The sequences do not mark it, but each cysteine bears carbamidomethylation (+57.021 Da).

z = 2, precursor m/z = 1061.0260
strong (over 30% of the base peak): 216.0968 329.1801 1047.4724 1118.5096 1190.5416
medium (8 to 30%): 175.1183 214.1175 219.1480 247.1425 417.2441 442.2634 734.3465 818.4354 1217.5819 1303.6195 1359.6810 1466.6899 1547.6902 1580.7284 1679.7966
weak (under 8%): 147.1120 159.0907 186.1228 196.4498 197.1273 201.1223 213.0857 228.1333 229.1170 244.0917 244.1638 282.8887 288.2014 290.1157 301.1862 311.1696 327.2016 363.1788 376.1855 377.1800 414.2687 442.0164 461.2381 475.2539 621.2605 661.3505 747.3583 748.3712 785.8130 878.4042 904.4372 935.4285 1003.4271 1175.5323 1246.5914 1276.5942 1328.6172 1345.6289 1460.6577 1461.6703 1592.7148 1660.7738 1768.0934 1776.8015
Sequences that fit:
  TNLIVNYLPQSMSQDELR | 90%
Modifications: none
Chemical formula: C91H149N25O31S
Calculated mass: 2120.0572 Da
Precursor mass error: -9.3 ppm
Share of listed intensity explained: 52%
Bonds covered: 12 of 17
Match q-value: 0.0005
Taxon: Sparus aurata
Precursor neutral mass: 2120.037 Da
Residues whose order the peaks leave open: T1-N2, P9-S11, S13-D15
Fragment matches:
175.1183,y1
186.1228,internal VN-CO
214.1175,internal VN
216.0968,b2
228.1333,internal NL
244.0917,internal QD
288.2014,y2
301.1862,a3
311.1696,b3-H2O
327.2016,internal IVN
329.1801,b3
377.1800,internal VNY
414.2687,a4
417.2441,y3
442.2634,b4
747.3583,y6
818.4354,b7
878.4042,y7
1190.5416,y10
1303.6195,y11
1466.6899,y12
1580.7284,y13
1679.7966,y14

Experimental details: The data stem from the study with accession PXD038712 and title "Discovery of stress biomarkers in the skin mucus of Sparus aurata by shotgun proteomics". The origin of the sample is Sparus aurata. Digested with trypsin. MS/MS acquired on Q Exactive.